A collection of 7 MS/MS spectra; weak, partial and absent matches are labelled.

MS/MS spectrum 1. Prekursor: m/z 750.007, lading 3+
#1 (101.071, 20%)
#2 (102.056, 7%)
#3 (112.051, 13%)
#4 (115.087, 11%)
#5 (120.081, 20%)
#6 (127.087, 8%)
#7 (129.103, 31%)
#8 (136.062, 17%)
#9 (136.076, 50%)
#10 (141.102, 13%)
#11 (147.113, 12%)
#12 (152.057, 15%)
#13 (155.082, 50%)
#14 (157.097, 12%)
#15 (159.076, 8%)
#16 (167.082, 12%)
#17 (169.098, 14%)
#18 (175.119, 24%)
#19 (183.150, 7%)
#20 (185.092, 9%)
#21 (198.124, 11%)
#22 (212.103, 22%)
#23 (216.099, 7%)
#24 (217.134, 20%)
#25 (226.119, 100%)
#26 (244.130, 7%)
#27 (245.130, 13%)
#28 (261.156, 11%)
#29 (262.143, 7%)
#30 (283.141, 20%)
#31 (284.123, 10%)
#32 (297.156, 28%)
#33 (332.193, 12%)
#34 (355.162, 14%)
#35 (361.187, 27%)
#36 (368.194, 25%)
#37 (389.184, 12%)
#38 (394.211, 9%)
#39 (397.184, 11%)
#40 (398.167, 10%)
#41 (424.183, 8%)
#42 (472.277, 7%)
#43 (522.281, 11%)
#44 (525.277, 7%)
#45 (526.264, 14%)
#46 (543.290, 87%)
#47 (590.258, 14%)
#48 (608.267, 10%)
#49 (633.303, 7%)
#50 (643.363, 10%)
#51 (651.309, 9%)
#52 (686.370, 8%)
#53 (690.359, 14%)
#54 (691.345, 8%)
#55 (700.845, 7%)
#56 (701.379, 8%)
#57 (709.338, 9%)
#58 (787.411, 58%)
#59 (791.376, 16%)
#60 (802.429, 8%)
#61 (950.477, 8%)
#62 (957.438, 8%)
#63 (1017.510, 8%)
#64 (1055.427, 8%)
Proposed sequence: APQAPGEAS(ph)PSPGAYPFPNANK
Certainty: uncertain, 60%
Other candidates: APQAPGEASPS(ph)PGAYPFPNANK - uncertain, 40%
Localization is not certain.
Neutral mass: 2246.999 Da
Peak labels for the first candidate: 147.11 y1 | 261.16 y2 | 332.19 y3 | 543.29 y5 | 690.36 y6 | 787.41 y7 | 394.21 y7^2+ | 950.48 y8 | 169.10 b2 | 297.16 b3 | 368.19 b4 | 651.31 b7 | 129.10 y1-H2O | 244.13 y2-NH3 | 526.26 y5-NH3 | 633.30 b7-H2O | 791.38 b9-H3PO4 | 1055.43 b11-H2O | 141.10 a2 | 226.12 internal-APG | 283.14 internal-PNA | 284.12 internal-PGE | 355.16 internal-APGE | 389.18 internal-PGAY | 397.18 internal-PNAN | 101.07 imm(Q) | 102.06 imm(E) | 120.08 imm(F) | 136.08 imm(Y)

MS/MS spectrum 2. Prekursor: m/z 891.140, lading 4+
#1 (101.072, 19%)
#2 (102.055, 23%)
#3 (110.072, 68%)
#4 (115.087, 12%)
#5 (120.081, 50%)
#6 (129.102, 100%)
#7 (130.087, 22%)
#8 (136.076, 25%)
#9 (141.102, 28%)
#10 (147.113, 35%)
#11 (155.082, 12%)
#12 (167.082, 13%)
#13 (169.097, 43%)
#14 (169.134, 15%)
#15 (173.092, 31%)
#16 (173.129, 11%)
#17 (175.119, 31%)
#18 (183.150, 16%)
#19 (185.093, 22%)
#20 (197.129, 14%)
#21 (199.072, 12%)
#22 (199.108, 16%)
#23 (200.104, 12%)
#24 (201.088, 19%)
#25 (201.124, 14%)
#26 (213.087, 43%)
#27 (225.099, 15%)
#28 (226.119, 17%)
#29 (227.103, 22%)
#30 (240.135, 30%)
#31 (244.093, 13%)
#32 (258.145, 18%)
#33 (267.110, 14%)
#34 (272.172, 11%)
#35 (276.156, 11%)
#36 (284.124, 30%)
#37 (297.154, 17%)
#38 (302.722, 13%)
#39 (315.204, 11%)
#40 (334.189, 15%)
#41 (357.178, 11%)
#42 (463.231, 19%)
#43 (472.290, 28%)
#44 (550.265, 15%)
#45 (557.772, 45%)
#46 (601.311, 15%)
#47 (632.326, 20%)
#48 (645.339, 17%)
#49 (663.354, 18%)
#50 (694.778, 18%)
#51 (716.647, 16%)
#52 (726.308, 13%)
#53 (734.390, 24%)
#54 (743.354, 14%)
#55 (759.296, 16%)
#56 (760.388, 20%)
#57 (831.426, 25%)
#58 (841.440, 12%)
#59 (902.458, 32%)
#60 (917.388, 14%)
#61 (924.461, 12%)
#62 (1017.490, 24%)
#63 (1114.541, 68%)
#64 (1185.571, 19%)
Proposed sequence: AEKKDDDDS(ph)ESADEVPVHESLAPDAAQNEIEK
Certainty: uncertain, 50%
Other candidates: AEKKDDDDSES(ph)ADEVPVHESLAPDAAQNEIEK - uncertain, 40%
Localization is not certain.
Neutral mass: 3560.531 Da
Peak labels for the first candidate: 147.11 y1 | 276.16 y2 | 632.33 y5 | 760.39 y6 | 831.43 y7 | 902.46 y8 | 1017.49 y9 | 1114.54 y10 | 557.77 y10^2+ | 1185.57 y11 | 924.46 y17^2+ | 201.09 b2 | 917.39 b8 | 129.10 y1-H2O | 130.09 y1-NH3 | 258.15 y2-H2O | 743.35 y6-NH3 | 694.78 b13-H3PO4^2+ | 759.30 b14-H3PO4^2+ | 173.09 a2 | 284.12 internal-APD | 334.19 internal-PVH | 357.18 internal-NEI | 463.23 internal-PVHE | 550.27 internal-PVHES | 101.07 imm(Q) | 102.06 imm(E) | 110.07 imm(H)

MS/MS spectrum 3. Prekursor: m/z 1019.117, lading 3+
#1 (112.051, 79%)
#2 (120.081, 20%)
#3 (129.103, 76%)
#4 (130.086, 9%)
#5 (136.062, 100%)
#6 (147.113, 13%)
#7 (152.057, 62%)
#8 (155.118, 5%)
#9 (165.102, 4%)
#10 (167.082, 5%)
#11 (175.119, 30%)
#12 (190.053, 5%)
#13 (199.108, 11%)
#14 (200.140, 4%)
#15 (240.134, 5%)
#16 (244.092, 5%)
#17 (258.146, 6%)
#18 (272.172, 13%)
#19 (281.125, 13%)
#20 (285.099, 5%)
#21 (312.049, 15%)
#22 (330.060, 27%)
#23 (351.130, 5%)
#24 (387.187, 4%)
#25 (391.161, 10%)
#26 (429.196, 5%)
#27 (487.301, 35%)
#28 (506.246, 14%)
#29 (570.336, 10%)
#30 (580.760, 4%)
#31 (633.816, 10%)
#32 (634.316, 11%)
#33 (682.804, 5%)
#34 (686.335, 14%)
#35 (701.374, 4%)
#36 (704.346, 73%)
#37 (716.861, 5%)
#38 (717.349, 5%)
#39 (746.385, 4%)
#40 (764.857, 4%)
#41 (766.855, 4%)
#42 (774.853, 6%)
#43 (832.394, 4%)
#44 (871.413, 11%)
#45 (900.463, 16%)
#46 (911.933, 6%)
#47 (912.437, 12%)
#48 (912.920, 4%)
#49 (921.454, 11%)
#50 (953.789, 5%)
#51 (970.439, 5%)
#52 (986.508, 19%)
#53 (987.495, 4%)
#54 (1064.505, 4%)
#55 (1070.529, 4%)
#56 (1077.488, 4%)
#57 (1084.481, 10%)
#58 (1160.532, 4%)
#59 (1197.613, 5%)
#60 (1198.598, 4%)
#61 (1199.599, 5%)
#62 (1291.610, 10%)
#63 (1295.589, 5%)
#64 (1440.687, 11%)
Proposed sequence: KAASTNGSDSSATLKAS(ph)TEST(ph)PVPTTEEK
Certainty: outside chance, 25%
Other candidates: KAASTNGSDSSATLKAST(ph)EST(ph)PVPTTEEK - outside chance, 25%; KAASTNGSDSSATLKAS(ph)TES(ph)TPVPTTEEK - outside chance, 20%; KAASTNGSDSSATLKAST(ph)ES(ph)TPVPTTEEK - outside chance, 10%
Localization is not certain.
Neutral mass: 3054.329 Da
Peak labels for the first candidate: 147.11 y1 | 506.25 y4 | 704.35 y6 | 900.46 y8 | 200.14 b2 | 717.35 b8 | 832.39 b9 | 1077.49 b12 | 1291.61 b14 | 129.10 y1-H2O | 130.09 y1-NH3 | 258.15 y2-H2O | 387.19 y3-H2O | 686.34 y6-H2O | 1070.53 y10-H3PO4 | 1199.60 y11-H3PO4 | 1160.53 b13-H2O | 580.76 b13-H2O^2+ | 429.20 internal-PTTE

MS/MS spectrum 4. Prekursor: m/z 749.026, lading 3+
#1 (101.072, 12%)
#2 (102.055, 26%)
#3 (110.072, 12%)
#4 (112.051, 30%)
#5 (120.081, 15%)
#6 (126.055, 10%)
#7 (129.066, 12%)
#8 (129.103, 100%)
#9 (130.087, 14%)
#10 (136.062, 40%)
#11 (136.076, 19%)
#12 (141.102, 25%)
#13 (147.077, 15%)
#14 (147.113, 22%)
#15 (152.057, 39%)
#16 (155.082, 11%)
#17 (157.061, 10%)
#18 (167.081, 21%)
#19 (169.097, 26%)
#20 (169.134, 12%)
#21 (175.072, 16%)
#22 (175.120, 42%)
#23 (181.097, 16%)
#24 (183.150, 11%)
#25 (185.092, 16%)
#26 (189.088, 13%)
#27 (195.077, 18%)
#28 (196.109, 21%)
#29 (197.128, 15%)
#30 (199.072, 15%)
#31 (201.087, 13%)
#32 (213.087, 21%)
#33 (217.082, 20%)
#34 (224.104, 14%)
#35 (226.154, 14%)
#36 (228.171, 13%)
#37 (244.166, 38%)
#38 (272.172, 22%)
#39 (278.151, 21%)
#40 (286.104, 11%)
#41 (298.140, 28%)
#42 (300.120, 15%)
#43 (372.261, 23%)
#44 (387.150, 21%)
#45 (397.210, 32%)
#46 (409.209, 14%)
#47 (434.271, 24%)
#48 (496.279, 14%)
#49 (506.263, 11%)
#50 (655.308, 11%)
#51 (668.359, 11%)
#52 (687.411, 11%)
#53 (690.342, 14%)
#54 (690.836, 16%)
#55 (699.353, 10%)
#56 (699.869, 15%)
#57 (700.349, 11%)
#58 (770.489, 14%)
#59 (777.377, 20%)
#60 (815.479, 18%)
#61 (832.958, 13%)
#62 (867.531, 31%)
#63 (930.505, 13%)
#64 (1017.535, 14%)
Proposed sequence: SSET(ph)PPPVDTTDAPAEVVKPK
Certainty: uncertain, 60%
Other candidates: SSETPPPVDTT(ph)DAPAEVVKPK - outside chance, 10%; SSETPPPVDT(ph)TDAPAEVVKPK - outside chance, 5%; S(ph)SETPPPVDTTDAPAEVVKPK - outside chance, 5%
Localization is not certain.
Neutral mass: 2244.056 Da
Peak labels for the first candidate: 147.11 y1 | 244.17 y2 | 372.26 y3 | 867.53 y8 | 434.27 y8^2+ | 175.07 b2 | 129.10 y1-H2O | 130.09 y1-NH3 | 226.15 y2-H2O | 157.06 b2-H2O | 286.10 b3-H2O | 387.15 b4-H3PO4 | 777.38 b8-H3PO4 | 147.08 a2 | 298.14 internal-PAE | 397.21 internal-PAEV | 409.21 internal-PPVD | 496.28 internal-PAEVV | 506.26 internal-PPPVD | 102.06 imm(E)

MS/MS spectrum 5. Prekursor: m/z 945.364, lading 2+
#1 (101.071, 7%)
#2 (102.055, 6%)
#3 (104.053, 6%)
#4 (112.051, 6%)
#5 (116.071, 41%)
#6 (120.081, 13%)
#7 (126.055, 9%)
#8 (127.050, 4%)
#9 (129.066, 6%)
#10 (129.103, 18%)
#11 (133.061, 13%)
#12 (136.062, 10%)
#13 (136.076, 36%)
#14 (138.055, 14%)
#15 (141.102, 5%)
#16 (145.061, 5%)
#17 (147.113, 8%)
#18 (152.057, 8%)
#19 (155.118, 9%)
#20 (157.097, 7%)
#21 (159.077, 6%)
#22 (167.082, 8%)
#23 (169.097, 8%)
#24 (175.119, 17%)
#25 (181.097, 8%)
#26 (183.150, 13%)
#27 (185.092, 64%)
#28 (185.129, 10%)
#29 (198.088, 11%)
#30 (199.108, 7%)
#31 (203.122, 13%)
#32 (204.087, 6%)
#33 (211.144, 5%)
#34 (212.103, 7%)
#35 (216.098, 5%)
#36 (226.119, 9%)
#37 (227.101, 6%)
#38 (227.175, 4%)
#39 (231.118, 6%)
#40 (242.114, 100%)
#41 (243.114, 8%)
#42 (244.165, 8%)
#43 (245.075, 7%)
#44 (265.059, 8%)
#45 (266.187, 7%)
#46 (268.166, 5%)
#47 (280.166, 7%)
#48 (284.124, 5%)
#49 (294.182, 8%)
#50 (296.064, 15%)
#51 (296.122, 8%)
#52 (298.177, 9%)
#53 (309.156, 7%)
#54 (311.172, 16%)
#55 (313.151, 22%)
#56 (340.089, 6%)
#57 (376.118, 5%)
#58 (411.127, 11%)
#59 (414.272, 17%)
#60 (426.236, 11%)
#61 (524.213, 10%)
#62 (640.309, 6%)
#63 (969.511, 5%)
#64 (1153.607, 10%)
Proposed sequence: VMGTGDEMDEDSVLAGS(ph)P
Certainty: probable, 90%
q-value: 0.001
Neutral mass: 1888.713 Da
Peak labels: 116.07 y1 | 340.09 y3 | 411.13 y4 | 524.21 y5 | 231.12 b2 | 185.09 y2-H3PO4 | 265.06 y2-H2O | 242.11 y3-H3PO4 | 313.15 y4-H3PO4 | 426.24 y5-H3PO4 | 203.12 a2 | 198.09 internal-GTG-H2O | 216.10 internal-GTG | 296.06 internal-AGS(ph) | 376.12 internal-DEM | 102.06 imm(E) | 104.05 imm(M)

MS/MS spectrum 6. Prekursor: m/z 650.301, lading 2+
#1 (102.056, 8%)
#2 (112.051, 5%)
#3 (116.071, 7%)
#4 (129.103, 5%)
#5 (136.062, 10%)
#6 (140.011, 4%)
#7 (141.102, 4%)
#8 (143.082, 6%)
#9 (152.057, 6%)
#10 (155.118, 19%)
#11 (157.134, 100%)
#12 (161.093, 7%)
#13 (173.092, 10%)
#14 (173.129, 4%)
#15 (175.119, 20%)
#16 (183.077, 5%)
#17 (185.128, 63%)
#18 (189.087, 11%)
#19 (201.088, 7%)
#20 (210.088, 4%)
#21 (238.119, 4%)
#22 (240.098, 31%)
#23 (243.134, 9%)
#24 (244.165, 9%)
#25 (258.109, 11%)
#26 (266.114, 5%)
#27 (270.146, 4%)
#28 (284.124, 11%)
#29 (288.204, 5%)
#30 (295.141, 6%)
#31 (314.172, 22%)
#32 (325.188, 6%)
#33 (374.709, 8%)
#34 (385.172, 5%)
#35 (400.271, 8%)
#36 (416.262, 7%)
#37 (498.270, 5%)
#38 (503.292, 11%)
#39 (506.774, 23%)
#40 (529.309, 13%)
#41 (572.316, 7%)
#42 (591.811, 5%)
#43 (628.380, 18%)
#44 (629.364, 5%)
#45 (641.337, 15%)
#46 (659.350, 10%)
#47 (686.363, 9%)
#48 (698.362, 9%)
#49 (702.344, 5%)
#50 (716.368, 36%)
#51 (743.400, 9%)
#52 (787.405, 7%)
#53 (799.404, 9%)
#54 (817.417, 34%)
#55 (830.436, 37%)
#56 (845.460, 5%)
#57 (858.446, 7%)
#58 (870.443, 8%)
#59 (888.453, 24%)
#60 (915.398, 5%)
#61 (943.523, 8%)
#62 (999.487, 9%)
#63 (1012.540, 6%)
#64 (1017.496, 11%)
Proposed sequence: ALEATGSS(ph)SGAIR
Certainty: favoured, 70%
Other candidates: ALEATGS(ph)SSGAIR - outside chance, 25%; ALEATGSSS(ph)GAIR - outside chance, 5%
Localization is not certain.
Neutral mass: 1298.587 Da
Peak labels for the first candidate: 175.12 y1 | 288.20 y2 | 416.26 y4 | 503.29 y5 | 915.40 y9 | 185.13 b2 | 314.17 b3 | 572.32 y6-H3PO4 | 659.35 y7-H3PO4 | 716.37 y8-H3PO4 | 817.42 y9-H3PO4 | 888.45 y10-H3PO4 | 1017.50 y11-H3PO4 | 157.13 a2 | 173.09 internal-AT | 183.08 internal-EA-H2O | 201.09 internal-EA | 243.13 internal-LE | 102.06 imm(E)

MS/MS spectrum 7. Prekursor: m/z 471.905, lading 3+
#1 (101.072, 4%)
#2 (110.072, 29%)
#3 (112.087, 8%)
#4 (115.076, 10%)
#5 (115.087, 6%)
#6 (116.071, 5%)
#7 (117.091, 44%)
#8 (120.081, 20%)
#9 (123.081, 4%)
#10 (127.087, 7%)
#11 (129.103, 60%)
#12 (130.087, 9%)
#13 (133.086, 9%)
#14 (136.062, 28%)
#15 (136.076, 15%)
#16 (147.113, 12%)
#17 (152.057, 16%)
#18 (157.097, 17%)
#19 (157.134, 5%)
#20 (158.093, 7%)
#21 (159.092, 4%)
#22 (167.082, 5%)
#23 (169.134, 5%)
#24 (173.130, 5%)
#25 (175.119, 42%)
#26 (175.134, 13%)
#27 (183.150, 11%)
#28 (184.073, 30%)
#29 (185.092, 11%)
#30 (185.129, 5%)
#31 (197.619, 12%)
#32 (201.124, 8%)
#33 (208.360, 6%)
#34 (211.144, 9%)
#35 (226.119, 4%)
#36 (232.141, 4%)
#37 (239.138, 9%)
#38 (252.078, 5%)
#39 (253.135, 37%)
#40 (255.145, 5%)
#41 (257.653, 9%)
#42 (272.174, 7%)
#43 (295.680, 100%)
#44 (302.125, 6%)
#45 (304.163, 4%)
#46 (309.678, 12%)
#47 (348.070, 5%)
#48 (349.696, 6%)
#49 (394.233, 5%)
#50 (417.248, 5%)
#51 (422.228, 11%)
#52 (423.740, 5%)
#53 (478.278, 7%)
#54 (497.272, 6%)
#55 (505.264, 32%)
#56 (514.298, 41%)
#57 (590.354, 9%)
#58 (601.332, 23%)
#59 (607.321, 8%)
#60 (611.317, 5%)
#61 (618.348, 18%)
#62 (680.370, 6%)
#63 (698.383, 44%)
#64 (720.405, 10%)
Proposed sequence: ARGHT(ph)LPSPLER
Certainty: secure, 99%
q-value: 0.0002
Neutral mass: 1412.693 Da
Peak labels: 175.12 y1 | 304.16 y2 | 417.25 y3 | 514.30 y4 | 257.65 y4^2+ | 601.33 y5 | 698.38 y6 | 349.70 y6^2+ | 422.23 b4 | 302.13 b5^2+ | 158.09 y1-NH3 | 497.27 y4-NH3 | 680.37 y6-H2O | 505.26 b5-H3PO4 | 253.14 b5-H3PO4^2+ | 618.35 b6-H3PO4 | 309.68 b6-H3PO4^2+ | 394.23 a4 | 110.07 imm(H) | 112.09 imm(R-NH3)

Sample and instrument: Species of origin: Neurospora crassa. Enzymatic digestion was performed using trypsin. These spectra were measured on Q Exactive.